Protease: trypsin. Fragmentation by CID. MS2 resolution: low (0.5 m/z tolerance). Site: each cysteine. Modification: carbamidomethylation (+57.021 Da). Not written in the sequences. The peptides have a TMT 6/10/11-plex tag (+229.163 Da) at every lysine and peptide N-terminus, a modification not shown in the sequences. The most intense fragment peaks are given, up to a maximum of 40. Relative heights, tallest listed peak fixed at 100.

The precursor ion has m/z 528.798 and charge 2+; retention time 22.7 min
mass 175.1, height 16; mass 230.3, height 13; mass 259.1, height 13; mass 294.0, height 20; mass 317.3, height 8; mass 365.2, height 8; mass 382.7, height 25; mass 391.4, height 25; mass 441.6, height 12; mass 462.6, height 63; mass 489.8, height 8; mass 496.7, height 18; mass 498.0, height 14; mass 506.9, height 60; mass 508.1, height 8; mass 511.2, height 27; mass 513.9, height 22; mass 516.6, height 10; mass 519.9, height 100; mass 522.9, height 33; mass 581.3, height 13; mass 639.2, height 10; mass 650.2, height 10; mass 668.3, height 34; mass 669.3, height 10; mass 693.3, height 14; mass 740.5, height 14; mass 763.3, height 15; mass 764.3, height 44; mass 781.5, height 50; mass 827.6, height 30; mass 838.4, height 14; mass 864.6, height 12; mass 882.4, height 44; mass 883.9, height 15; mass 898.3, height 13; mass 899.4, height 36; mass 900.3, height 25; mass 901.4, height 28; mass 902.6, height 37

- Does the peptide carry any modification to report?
  The answer is no.

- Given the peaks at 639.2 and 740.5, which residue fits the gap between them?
  gap=101.3; residue=threonine (T); residue mass=101.0

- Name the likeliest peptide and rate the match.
  STYSLTR
Confidence in the match: confident

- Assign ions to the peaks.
  175.1 y1, 259.1 y2-NH3, 317.3 b1, 519.9 parent-H2O(2+), 581.3 b3, 639.2 y5, 650.2 b4-H2O, 668.3 b4, 669.3 b4 M+1, 740.5 y6, 781.5 b5, 882.4 b6

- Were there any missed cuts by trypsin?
  None.

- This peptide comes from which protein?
  Synaptotagmin-17 (SYT17, Q9BSW7, Homo sapiens), residues 101 to 107 (shared; other genes: 1).

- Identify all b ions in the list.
  b1, b3, b4, b5 and b6.

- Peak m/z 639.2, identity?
  m/z 639.2 = y5; the last 5 residues (YSLTR), charge 1+.